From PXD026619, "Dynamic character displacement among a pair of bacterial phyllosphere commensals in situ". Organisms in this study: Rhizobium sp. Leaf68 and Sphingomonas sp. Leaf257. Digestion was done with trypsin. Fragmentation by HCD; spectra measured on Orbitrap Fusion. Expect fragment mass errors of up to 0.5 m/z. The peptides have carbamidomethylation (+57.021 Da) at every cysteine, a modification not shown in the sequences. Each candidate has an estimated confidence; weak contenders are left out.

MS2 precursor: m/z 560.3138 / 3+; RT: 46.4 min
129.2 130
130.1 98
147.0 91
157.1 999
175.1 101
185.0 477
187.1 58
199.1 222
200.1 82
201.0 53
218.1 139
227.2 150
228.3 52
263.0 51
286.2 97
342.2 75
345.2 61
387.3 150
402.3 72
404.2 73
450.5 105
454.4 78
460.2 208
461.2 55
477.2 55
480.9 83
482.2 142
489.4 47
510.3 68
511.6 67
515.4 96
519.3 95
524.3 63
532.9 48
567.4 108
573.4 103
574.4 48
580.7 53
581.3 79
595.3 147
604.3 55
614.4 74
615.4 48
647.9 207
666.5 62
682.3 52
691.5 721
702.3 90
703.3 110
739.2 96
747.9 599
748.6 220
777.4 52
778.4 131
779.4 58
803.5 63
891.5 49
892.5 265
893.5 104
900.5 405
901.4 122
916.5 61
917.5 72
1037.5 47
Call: AILSSGLHPHYVSVAK (0.99)
Modifications: none; Molecular formula: C77H123N21O21; Calculated monoisotopic mass: 1677.9202 Da; Cleavages seen: 11 of 15; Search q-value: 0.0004; Order not fixed by the main ion series: A1-I2, G6-L7, Y11-V12, S13-V14
Assignments: 157.1 a2; 691.5 y13++; 747.9 y14++; 185.0 b2; 900.5 y8; 647.9 y12++; 595.3 y11-H2O++; 218.1 y2; 129.2 y1-H2O; 901.4 y8 iso1; 519.3 y9++; 147.0 y1; 454.4 b5-H2O; 614.4 a7; 404.2 y4; 402.3 y7++; 803.5 y7; 666.5 y6; 604.3 y11++; 1037.5 y9